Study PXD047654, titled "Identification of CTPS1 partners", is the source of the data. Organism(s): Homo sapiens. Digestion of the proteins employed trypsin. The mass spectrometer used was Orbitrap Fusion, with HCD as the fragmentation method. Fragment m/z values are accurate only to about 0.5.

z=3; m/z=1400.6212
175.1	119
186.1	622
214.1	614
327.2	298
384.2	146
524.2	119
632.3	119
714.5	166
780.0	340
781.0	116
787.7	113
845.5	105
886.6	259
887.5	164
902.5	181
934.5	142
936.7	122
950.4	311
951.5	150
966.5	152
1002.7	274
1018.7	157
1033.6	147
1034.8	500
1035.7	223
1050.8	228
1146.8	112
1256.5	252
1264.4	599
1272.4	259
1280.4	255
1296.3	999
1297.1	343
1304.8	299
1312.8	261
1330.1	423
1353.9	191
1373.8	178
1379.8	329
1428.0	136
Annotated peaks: 175.1 [y1], 186.1 [a2], 214.1 [b2], 327.2 [b3], 384.2 [b4], 714.5 [y13^2+], 780.0 [y14^2+], 845.5 [b7], 936.7 [y17^2+], 950.4 [y9], 951.5 [y9 iso1], 1034.8 [y19^2+], 1146.8 [y21^2+], 1264.4 [b23^2+], 1296.3 [y24^2+], 1312.8 [b24-H2O^2+], 1353.9 [y25^2+]
Matches:
  NVLGW(+31.99)QDANSTEFDPTTSHPVVVDMPEHNPGQM(+15.99)GGTMR [0.25]
  NVLGW(+31.99)QDANSTEFDPTTSHPVVVDMPEHNPGQMGGTM(+15.99)R [0.10]
  something unlisted [0.65]
Too few site-determining ions to place the modification firmly.
Measured neutral mass: 4198.842 Da